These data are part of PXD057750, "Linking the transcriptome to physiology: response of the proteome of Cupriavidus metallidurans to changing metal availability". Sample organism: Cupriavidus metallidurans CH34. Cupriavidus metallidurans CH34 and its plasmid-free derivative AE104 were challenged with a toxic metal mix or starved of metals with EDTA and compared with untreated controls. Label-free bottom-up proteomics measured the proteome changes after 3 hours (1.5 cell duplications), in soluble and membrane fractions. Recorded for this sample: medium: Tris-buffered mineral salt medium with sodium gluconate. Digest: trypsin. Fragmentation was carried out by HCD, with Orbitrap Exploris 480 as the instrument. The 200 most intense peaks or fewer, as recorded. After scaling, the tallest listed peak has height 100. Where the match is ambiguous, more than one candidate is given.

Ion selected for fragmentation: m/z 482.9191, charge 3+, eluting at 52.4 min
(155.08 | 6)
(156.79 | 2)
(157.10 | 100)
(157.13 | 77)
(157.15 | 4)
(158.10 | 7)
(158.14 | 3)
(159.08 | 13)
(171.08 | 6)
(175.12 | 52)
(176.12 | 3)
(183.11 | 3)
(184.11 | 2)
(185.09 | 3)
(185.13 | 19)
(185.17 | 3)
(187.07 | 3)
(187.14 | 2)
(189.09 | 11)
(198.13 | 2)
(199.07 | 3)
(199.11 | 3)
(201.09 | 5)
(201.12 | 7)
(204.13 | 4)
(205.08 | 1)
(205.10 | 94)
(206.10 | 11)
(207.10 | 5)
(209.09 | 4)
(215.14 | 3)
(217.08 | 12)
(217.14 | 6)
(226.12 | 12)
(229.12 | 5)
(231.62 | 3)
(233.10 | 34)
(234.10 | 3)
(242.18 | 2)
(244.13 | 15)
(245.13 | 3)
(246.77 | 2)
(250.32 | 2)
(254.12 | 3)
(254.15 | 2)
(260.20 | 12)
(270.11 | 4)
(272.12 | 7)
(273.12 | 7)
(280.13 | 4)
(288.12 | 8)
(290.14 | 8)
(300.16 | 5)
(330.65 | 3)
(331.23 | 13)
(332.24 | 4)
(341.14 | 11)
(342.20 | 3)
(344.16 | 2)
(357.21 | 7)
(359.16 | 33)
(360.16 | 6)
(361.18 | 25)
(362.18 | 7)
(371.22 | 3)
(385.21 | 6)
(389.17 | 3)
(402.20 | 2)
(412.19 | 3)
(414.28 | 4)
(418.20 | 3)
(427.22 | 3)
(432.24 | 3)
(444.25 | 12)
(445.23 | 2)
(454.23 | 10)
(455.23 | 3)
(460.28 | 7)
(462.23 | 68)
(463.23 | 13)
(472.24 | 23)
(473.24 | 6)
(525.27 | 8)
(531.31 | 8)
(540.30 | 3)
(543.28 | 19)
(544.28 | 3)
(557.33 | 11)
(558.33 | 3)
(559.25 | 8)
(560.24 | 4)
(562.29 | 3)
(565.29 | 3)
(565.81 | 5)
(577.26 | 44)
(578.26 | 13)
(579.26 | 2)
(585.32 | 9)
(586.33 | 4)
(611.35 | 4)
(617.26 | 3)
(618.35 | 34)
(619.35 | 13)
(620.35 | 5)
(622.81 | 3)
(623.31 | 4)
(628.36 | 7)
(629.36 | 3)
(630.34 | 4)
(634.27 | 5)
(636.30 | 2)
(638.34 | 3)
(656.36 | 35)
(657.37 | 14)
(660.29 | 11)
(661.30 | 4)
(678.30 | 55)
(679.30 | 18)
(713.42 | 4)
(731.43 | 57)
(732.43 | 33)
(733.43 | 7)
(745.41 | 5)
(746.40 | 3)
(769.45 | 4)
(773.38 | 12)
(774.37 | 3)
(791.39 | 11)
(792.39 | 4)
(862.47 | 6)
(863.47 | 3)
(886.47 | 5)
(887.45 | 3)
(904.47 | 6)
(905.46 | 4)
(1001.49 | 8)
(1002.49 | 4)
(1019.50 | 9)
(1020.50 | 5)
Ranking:
1. AIDKDLLTDTADR: confident
Monoisotopic mass: 1445.7362 Da
Matched intensity: 54%
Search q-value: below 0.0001
From protein: Enoyl-CoA hydratase/carnithine racemase (Rmet_0113, Q1LS77)
Observed mass: 1445.735 Da
Order not shown by the fragments: A1-I2
Fragment annotation: y1+ +R (175.12); y2+ +D (290.14); y3+ +A (361.18); y4+ +T (462.23); y4++ (231.62); y5+ +D (577.26); y6+ +T (678.30); y7+ +L (791.39); y8+ +L (904.47); y9+ +D (1019.50); b2+ +AI (185.13); b3+ +D (300.16); b5+ +KD (543.28); b6+ +L (656.36); b7+ +L (769.45); y2-NH3+ (273.12); y3-NH3+ (344.16); y5-H2O+ (559.25); y5-H2O++ (280.13); y6-H2O+ (660.29); y6-H2O++ (330.65); y7-H2O+ (773.38); y7-NH3+ (774.37); y8-H2O+ (886.47); y8-NH3+ (887.45); y9-H2O+ (1001.49); y10-H2O++ (565.29); y11-H2O++ (622.81); y11-NH3++ (623.31); b5-H2O+ (525.27); b6-H2O+ (638.34); a2+ (157.13); a6+ (628.36); internal AD-CO (159.08); internal AD (187.07); internal LT-CO (187.14); internal TD-CO (189.09); internal TD-H2O (199.07); internal ID-CO (201.12); internal LT (215.14); internal TD (217.08); internal ID (229.12); internal DK (244.13); internal DTA-H2O (270.11); internal DTA (288.12); internal DLL (342.20); internal IDK (357.21); internal DKD (359.16); internal TDTA (389.17); internal IDKD (472.24); a2+ 13C (158.14); y1+ 13C (176.12); internal DK 13C (245.13); internal DKD 13C (360.16); y3+ 13C (362.18); y4+ 13C (463.23); internal IDKD 13C (473.24); b5+ 13C (544.28); y5+ 13C (578.26); y5+ 13C2 (579.26); a6+ 13C (629.36); b6+ 13C (657.37); y6-H2O+ 13C (661.30); y6+ 13C (679.30); y9-H2O+ 13C (1002.49); y9+ 13C (1020.50)